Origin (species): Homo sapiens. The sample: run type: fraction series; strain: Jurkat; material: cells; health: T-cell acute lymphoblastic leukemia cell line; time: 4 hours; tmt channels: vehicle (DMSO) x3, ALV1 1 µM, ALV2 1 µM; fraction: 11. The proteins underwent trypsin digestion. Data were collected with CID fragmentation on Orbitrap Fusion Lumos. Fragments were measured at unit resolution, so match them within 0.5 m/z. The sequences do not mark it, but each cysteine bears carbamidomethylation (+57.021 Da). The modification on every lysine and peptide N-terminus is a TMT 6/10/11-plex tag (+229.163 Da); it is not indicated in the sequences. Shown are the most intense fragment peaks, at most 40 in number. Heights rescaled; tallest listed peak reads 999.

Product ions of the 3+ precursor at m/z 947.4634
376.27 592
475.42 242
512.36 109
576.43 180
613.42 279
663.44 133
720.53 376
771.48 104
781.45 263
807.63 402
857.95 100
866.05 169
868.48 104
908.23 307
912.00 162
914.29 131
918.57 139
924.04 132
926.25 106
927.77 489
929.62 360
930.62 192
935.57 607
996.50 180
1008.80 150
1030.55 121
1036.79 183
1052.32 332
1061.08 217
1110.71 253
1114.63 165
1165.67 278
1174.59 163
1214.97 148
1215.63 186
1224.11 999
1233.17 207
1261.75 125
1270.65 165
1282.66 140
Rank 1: APNTPASGANGDGSM(diox)SQTQSGSTVK
Certainty: strong
Modified residues: dioxidation on M15 | Formula: C108[13C]8H192N32[15N]2O46S | Theoretical neutral mass: 2839.3660 Da | Bonds covered: 16 of 24 | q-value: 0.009 | Source protein: Protease 1 (P15636)
Marked peaks:
376.27 592 y1
475.42 242 y2
512.36 109 b3
576.43 180 y3
613.42 279 b4
663.44 133 y4
720.53 376 y5
771.48 104 n/a
781.45 263 b6
807.63 402 y6
857.95 100 n/a
866.05 169 y15++
868.48 104 b7
908.23 307 n/a
912.00 162 n/a
914.29 131 n/a
918.57 139 y7-NH3
924.04 132 n/a
926.25 106 n/a
927.77 489 n/a
929.62 360 n/a
930.62 192 n/a
935.57 607 y7
996.50 180 b9
1008.80 150 b19-H2O++
1030.55 121 y19++
1036.79 183 y8
1052.32 332 b20-H2O++
1061.08 217 b20++
1110.71 253 b10
1114.63 165 y21++
1165.67 278 n/a
1174.59 163 b23-H2O++
1214.97 148 n/a
1215.63 186 n/a
1224.11 999 b24-H2O++
1233.17 207 b24++
1261.75 125 y24-H2O++
1270.65 165 y24++
1282.66 140 b12